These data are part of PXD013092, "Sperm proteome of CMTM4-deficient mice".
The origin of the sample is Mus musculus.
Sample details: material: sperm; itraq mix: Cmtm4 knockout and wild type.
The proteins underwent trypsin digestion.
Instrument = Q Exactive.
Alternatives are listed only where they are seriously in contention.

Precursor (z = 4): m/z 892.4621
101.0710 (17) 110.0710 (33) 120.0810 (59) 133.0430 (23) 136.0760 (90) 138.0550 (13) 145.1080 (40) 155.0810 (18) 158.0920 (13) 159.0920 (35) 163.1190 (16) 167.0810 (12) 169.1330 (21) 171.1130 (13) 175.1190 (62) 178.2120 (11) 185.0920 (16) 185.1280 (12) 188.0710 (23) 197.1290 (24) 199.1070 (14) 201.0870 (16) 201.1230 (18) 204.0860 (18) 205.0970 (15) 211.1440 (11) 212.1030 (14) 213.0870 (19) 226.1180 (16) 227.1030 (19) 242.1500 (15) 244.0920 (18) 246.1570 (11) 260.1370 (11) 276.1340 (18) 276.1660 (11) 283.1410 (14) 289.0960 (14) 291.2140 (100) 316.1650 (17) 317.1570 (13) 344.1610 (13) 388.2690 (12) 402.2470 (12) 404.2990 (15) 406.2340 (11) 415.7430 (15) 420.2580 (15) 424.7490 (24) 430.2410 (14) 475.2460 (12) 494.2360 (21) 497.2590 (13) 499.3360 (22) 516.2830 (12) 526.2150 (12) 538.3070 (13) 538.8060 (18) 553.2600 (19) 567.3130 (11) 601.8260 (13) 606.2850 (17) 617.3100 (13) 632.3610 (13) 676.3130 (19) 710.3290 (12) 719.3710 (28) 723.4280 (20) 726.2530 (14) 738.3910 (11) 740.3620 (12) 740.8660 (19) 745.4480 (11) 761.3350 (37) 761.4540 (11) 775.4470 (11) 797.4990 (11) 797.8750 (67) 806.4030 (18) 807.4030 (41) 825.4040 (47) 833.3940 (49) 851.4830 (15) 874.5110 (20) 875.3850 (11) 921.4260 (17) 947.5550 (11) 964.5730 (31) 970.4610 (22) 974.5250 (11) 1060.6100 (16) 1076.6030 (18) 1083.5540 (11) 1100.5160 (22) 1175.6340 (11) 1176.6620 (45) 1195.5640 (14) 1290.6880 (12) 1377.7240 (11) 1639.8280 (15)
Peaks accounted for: 101.07 imm Q; 110.07 imm H; 133.04 imm C(cam); 145.11 intact tag; 158.09 y1-NH3; 175.12 y1; 242.15 int(LAG); 289.10 int(GC(cam)A); 415.74 b5-H2O++; 424.75 b5++; 497.26 y4; 538.81 b7++; 567.31 b8++; 723.43 y6; 740.36 b11++; 740.87 b11++ M+1; 761.45 b4; 797.88 b12++; 833.39 b13++; 851.48 y7; 947.56 b6; 964.57 y8; 1076.60 b7; 1176.66 y10; 1290.69 y11; 1377.72 y12
Candidate: (itraq4)-K(itraq4)MVNSVEGC(cam)ADDALAGLVASNPDLQLLQGHR (99%)
Formula: C145[13C]6H252N44[15N]2O49S2
Precursor error: -0.9 ppm
Bonds covered: 16 of 30
Protein's organism: Mus musculus
Precursor neutral mass: 3565.819 Da
Order not shown by the fragments: K1-N4, C9-D11, L14-A19, P22-D23, Q28-H30